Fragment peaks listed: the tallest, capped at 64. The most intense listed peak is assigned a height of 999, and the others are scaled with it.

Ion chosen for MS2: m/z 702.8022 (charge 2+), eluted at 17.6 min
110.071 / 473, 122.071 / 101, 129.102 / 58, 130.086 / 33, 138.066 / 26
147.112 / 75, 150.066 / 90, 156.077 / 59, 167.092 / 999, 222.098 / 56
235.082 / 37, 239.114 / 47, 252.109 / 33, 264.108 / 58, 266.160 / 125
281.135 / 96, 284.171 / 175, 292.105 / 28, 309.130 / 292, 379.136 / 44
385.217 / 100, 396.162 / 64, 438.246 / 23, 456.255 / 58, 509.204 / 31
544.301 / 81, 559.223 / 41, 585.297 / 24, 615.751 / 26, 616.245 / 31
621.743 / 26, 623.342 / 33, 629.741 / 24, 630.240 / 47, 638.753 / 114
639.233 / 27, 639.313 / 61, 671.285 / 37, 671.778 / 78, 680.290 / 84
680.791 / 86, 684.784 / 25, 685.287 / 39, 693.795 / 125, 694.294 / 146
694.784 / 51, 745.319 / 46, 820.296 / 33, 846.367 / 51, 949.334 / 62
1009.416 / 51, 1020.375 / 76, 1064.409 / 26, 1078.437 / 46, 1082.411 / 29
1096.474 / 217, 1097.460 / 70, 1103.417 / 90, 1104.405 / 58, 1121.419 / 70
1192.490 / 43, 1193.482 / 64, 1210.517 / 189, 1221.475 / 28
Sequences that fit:
1. H[Carbamidomethyl]NSYTC[Carbamidomethyl]EATHK, 60%
2. [Carbamidomethyl]-HNSYTC[Carbamidomethyl]EATHK, 30%
Localization is not certain.
Identified fragments (first sequence):
167.092 a1
110.071 imm(H)
309.130 b2
1096.474 y9
1210.517 y10
284.171 y2
694.294 prec-NH3^2
693.795 prec-H2O^2
266.160 y2-H2O
385.217 y3
281.135 a2
1103.417 b9-H2O
1020.375 b8
147.112 y1
1121.419 b9
396.162 b3
1193.482 y10-NH3
949.334 b7
1104.405 b9-NH3
456.255 y4
129.102 y1-H2O
846.367 y7
239.114 TH internal
745.319 y6
379.136 b3-NH3
1192.490 y10-H2O
559.223 b4
130.086 y1-NH3
820.296 b6
292.105 b2-NH3
629.741 b10^2
585.297 y5
438.246 y4-H2O

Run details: Peptides were generated by digestion with trypsin. Tandem mass spectra were obtained on Q Exactive by means of HCD fragmentation.